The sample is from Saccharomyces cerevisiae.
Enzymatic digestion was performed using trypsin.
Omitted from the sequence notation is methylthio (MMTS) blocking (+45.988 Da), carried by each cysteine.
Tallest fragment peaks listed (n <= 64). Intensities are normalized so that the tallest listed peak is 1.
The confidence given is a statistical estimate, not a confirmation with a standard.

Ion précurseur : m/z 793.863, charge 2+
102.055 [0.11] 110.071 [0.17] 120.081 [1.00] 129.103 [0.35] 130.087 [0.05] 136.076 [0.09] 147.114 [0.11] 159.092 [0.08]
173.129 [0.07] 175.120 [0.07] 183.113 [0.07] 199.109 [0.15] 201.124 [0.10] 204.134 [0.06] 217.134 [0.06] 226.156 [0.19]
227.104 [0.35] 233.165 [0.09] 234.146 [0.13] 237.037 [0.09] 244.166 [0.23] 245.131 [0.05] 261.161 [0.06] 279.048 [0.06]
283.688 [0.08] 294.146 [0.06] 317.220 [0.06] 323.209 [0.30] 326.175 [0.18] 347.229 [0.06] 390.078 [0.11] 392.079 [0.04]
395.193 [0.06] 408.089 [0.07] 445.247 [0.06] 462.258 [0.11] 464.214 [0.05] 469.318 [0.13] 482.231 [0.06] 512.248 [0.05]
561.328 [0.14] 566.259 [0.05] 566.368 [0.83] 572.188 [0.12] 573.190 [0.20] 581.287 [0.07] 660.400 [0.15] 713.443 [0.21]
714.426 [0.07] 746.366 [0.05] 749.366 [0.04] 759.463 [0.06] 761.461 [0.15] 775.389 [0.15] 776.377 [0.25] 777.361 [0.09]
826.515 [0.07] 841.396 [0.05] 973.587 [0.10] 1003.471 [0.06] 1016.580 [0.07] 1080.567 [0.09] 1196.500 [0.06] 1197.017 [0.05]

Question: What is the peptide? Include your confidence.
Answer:
#1 ECEVTAM(+15.99)PTFVLGK	90%

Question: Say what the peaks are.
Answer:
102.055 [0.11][a1] 110.071 [0.17][unassigned] 120.081 [1.00][Imm-F] 129.103 [0.35][y1-H2O] 130.087 [0.05][y1-NH3] 136.076 [0.09][unassigned] 147.114 [0.11][y1] 159.092 [0.08][unassigned]
173.129 [0.07][unassigned] 175.120 [0.07][unassigned] 183.113 [0.07][unassigned] 199.109 [0.15][unassigned] 201.124 [0.10][unassigned] 204.134 [0.06][y2] 217.134 [0.06][unassigned] 226.156 [0.19][unassigned]
227.104 [0.35][unassigned] 233.165 [0.09][unassigned] 234.146 [0.13][unassigned] 237.037 [0.09][unassigned] 244.166 [0.23][unassigned] 245.131 [0.05][unassigned] 261.161 [0.06][unassigned] 279.048 [0.06][b2]
283.688 [0.08][unassigned] 294.146 [0.06][unassigned] 317.220 [0.06][y3] 323.209 [0.30][unassigned] 326.175 [0.18][unassigned] 347.229 [0.06][unassigned] 390.078 [0.11][b3-H2O] 392.079 [0.04][unassigned]
395.193 [0.06][unassigned] 408.089 [0.07][b3] 445.247 [0.06][internal PTFV] 462.258 [0.11][unassigned] 464.214 [0.05][unassigned] 469.318 [0.13][unassigned] 482.231 [0.06][unassigned] 512.248 [0.05][unassigned]
561.328 [0.14][unassigned] 566.259 [0.05][unassigned] 566.368 [0.83][unassigned] 572.188 [0.12][unassigned] 573.190 [0.20][unassigned] 581.287 [0.07][unassigned] 660.400 [0.15][unassigned] 713.443 [0.21][unassigned]
714.426 [0.07][unassigned] 746.366 [0.05][unassigned] 749.366 [0.04][unassigned] 759.463 [0.06][unassigned] 761.461 [0.15][y7] 775.389 [0.15][unassigned] 776.377 [0.25][unassigned] 777.361 [0.09][unassigned]
826.515 [0.07][unassigned] 841.396 [0.05][unassigned] 973.587 [0.10][unassigned] 1003.471 [0.06][unassigned] 1016.580 [0.07][y10-CH4SO] 1080.567 [0.09][y10] 1196.500 [0.06][unassigned] 1197.017 [0.05][unassigned]

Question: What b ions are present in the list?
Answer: b2 and b3.